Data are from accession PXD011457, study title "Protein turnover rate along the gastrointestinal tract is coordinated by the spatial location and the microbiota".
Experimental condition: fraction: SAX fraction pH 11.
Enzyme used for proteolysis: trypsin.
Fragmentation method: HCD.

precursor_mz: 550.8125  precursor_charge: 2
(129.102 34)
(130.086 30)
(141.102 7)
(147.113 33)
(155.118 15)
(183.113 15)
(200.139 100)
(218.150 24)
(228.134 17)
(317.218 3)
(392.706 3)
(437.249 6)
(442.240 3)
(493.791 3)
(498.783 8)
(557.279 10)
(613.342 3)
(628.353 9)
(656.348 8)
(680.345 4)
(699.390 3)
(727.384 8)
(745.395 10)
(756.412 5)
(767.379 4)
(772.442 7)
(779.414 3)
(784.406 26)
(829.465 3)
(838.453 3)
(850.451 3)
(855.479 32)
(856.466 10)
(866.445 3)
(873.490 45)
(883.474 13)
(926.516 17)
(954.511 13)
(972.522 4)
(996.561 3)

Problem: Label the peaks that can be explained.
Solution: 147.11 y1 | 218.15 y2 | 317.22 y3 | 772.44 y7 | 873.49 y8 | 437.25 y8^2 | 493.79 y9^2 | 228.13 b2 | 613.34 b5 | 784.41 b7 | 392.71 b7^2 | 883.47 b8 | 442.24 b8^2 | 954.51 b9 | 129.10 y1-H2O | 130.09 y1-NH3 | 855.48 y8-H2O | 856.47 y8-NH3 | 767.38 b7-NH3 | 866.45 b8-NH3 | 200.14 a2 | 756.41 a7 | 926.52 a9

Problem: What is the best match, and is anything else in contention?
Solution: {"NITQRGNVAK": 0.99}

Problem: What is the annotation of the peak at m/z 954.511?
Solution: m/z 954.511 is due to b9, that is, the first 9 residues (NITQRGNVA), charge 1+.

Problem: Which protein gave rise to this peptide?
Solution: Stress-associated endoplasmic reticulum protein 1 (Serp1, Q9Z1W5), residues 17 to 26 (shared; other genes: 1).